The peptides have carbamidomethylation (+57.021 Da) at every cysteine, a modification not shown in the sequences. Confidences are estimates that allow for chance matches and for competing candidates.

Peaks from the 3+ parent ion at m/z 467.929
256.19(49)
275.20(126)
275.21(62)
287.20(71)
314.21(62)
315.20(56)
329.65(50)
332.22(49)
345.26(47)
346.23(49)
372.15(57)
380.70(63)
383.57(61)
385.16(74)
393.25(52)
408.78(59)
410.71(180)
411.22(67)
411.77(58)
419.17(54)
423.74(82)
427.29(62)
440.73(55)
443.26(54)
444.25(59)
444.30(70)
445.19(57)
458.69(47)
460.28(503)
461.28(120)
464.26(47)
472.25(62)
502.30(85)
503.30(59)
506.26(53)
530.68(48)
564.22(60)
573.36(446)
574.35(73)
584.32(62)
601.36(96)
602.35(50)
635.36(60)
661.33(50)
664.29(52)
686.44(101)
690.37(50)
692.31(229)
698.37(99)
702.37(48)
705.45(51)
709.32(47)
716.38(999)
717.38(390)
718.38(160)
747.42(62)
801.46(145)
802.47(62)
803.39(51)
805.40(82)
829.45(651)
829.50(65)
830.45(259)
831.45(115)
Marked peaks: y2 +KQ at 275.20, y3 +A at 346.23, y4 +N at 460.28, y5 +I at 573.36, y6 +I at 686.44, y7 +D at 801.46, b4 at 502.30, b5 +V at 601.36, b6 +D at 716.38, b7 +I at 829.45, y4-NH3 at 443.26, b5-NH3 at 584.32, b6-H2O at 698.37, y4 isotope at 461.28, y5 isotope at 574.35, b5 isotope at 602.35, b6 isotope at 717.38, y7 isotope at 802.47
Candidate peptides:
1. KPEFVDIINAKQ, probability 0.99
Elemental formula: C64H104N16O19 | Share of listed intensity explained: 55% | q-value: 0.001 | Protein: Triosephosphate isomerase (TPI1, P60174) | Residues: 238-249 | Organism: Homo sapiens | Observed mass: 1400.765 Da | Residues the ladder does not order: K1-F4, K11-Q12

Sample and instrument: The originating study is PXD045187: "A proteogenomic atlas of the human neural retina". Sampled organism(s): Homo sapiens. Sample details: material: neural retina; clinical group: healthy (no visual impairment). Digestion enzyme: chymotrypsin. Spectra were acquired on timsTOF Pro 2. MS2 resolution: low (0.5 m/z tolerance).